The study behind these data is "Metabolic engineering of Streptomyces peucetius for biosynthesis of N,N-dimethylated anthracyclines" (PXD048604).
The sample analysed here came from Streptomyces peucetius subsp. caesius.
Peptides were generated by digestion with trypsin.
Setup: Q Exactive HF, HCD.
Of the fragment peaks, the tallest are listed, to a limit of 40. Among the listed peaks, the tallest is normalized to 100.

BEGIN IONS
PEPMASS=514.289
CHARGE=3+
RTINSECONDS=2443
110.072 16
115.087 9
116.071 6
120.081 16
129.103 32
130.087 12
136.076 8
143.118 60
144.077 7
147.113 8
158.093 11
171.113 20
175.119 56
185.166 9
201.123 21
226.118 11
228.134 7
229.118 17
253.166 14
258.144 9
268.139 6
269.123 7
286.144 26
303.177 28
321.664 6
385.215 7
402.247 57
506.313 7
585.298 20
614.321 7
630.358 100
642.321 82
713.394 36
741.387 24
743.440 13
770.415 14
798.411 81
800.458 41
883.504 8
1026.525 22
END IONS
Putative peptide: [Carbamidomethyl]-LREEGVGLDLVQR
Confidence in the match: 55%
Alternatives: LRE[Carbamidomethyl]EGVGLDLVQR 15%; LREE[Carbamidomethyl]GVGLDLVQR 15%
Positional isomers that this scan does not fully resolve.
Assignments under the best match: 175.119 is y1, 303.177 is y2, 402.247 is y3, 630.358 is y5, 743.440 is y6, 800.458 is y7, 171.113 is b1, 585.298 is b4, 642.321 is b5, 321.664 is b5^2, 741.387 is b6, 798.411 is b7, 1026.525 is b9, 158.093 is y1-17, 143.118 is a1, 713.394 is a6, 770.415 is a7, 201.123 is LD-28 internal, 228.134 is VQ internal, 229.118 is LD internal